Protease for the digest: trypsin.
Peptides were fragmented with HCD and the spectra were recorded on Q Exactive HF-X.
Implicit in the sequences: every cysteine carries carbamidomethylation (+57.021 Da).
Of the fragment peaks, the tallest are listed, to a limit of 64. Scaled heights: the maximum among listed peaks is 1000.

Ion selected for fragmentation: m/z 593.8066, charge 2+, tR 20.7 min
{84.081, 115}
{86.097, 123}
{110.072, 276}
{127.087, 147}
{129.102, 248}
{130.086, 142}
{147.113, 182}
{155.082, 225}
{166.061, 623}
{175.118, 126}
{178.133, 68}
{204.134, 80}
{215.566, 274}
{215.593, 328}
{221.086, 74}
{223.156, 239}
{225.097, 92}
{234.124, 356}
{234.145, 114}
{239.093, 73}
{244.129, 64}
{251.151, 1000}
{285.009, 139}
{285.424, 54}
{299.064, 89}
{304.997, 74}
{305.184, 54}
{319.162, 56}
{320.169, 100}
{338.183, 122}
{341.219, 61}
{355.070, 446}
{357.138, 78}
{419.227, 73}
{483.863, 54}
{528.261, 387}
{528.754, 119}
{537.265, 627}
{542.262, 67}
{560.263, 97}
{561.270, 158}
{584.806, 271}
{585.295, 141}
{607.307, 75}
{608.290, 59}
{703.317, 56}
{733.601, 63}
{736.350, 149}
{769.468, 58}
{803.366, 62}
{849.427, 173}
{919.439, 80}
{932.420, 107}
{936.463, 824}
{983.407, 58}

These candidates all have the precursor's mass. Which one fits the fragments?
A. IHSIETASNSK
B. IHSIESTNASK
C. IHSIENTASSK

Result: B, IHSIESTNASK. Matched fragment ions of the b and y series: 9 for A, 11 for B and 9 for C.

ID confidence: 0.99
Fragment assignments:
251.151	b2
936.463	y9
537.265	y10^2+
528.261	y10-18^2+
110.072	imm H
584.806	parent-18^2+
129.102	y1-18
223.156	a2
147.113	y1
849.427	y8
736.350	y7
130.086	y1-17
585.295	parent-17^2+
86.097	imm L/I
338.183	b3
528.754	y10-17^2+
84.081	imm K-17
234.145	y2
320.169	b3-18
225.097	internal-HS
919.439	y9-17
607.307	y6
419.227	y4
305.184	y3